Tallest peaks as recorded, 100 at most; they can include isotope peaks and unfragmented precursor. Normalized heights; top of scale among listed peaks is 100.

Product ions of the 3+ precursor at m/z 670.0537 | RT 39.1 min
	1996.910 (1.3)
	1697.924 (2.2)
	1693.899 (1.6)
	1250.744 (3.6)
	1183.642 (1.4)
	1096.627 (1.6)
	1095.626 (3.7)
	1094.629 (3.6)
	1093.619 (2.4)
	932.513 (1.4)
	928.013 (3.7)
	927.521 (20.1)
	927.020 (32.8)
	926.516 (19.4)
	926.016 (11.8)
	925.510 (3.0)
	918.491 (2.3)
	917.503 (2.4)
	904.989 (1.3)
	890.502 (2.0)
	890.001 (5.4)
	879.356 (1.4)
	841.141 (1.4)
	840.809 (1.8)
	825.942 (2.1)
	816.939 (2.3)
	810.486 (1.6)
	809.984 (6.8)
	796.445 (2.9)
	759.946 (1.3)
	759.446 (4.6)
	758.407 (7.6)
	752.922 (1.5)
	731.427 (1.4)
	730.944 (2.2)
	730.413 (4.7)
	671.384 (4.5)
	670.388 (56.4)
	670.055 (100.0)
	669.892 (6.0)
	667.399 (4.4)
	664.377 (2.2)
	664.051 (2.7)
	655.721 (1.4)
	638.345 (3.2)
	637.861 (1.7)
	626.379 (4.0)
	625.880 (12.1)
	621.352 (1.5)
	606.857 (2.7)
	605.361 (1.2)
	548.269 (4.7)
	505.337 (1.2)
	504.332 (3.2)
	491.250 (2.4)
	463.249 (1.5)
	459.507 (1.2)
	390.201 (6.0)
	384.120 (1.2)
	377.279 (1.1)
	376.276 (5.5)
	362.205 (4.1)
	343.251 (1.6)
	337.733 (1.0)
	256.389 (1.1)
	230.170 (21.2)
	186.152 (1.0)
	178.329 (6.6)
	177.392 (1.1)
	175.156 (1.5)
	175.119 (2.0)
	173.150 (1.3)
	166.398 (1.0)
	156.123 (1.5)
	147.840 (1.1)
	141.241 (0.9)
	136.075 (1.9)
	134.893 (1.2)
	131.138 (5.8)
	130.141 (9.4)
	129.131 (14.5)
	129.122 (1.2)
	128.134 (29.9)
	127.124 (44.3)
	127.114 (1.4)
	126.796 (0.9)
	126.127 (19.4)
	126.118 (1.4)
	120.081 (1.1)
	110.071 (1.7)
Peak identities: 376.276 (y(1)), 504.332 (y(2)), 667.399 (y(3)), 796.445 (y(4)), 1250.744 (y(6)), 625.880 (y(6) 2+), 730.944 (y(8) 2+), 759.446 (y(9) 2+), 809.984 (y(10) 2+), 390.201 (b(1)), 491.250 (b(2)), 548.269 (b(3)), 758.407 (b(5)), 606.857 (b(7) 2+), 752.922 (b(9) 2+), 816.939 (b(10) 2+), 362.205 (a(1)), 463.249 (a(2)), 730.413 (a(5)), 664.051 (p-H2O 3+), 664.377 (p-NH3 3+), 670.055 (p 3+), 136.075 (imm Y), 230.170 (whole tag), 126.118 (tag reporter), 126.127 (tag reporter), 127.124 (tag reporter), 128.134 (tag reporter), 129.131 (tag reporter), 130.141 (tag reporter), 131.138 (tag reporter), 377.279 (y(1) isotope), 505.337 (y(2) isotope), 626.379 (y(6) 2+ isotope), 670.388 (p 3+ isotope), 759.946 (y(9) 2+ isotope), 810.486 (y(10) 2+ isotope)
Top hit: [TMT6plex]-C[Carbamidomethyl]TGPLPK[TMT6plex]EYQK[TMT6plex] (0.99)
Error: -1.9 ppm
Explained intensity: 69%
Bonds covered: 8 of 10
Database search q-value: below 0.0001
Source protein: Sorting nexin-9 (SNX9, Q9Y5X1)
Neutral mass: 2007.139 Da
Order taken from the database: P4-L5, P6-K7

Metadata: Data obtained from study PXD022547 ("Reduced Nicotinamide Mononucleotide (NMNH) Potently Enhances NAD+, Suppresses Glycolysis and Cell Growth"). Sampled organism(s): Homo sapiens. Sample conditions: material: cultured cells. The peptides result from digestion with trypsin. For these measurements the instrument was Orbitrap Fusion Lumos and fragmentation was done by HCD.